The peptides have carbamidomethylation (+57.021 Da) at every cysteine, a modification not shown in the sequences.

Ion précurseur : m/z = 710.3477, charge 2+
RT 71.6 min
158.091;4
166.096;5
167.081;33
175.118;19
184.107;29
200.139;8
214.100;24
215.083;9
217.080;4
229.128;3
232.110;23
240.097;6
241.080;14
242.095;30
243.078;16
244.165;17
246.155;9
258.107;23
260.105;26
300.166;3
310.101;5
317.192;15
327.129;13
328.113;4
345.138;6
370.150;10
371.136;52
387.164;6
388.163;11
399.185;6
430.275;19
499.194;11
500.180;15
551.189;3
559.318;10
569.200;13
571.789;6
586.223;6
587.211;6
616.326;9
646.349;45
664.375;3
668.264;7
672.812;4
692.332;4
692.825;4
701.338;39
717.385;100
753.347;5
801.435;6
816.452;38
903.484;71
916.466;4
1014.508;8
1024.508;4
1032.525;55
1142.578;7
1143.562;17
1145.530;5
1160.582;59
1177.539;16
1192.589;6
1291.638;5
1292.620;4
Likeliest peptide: QMQESVASELAAR [99%]
Modified residues: none; Formula: C57H98N18O22S; Explained intensity: 75%; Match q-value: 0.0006; Measured neutral mass: 1418.681 Da
Annotation: y1-NH3 158.09, y1 175.12, internal-ES 217.08, y2-NH3 229.13, a2 232.11, internal-QE-H2O 240.10, b2-H2O 242.10, b2-NH3 243.08, y2 246.16, internal-QE 258.11, b2 260.11, y3-NH3 300.17, y3 317.19, internal-QES-H2O 327.13, internal-QES 345.14, b3-H2O 370.15, b3-NH3 371.14, b3 388.16, y4 430.28, b4-H2O 499.19, b4-NH3 500.18, y5 559.32, y11-H2O 2+ 571.79, b5-H2O 586.22, b5-NH3 587.21, y6 646.35, precursor-H2O 2+ 701.34, y7 717.39, y8 816.45, y9 903.48, y10-H2O 1014.51, y10 1032.53, y11-H2O 1142.58, y11-NH3 1143.56, y11 1160.58

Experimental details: Peptides were produced with trypsin as the protease. Acquired on Q Exactive.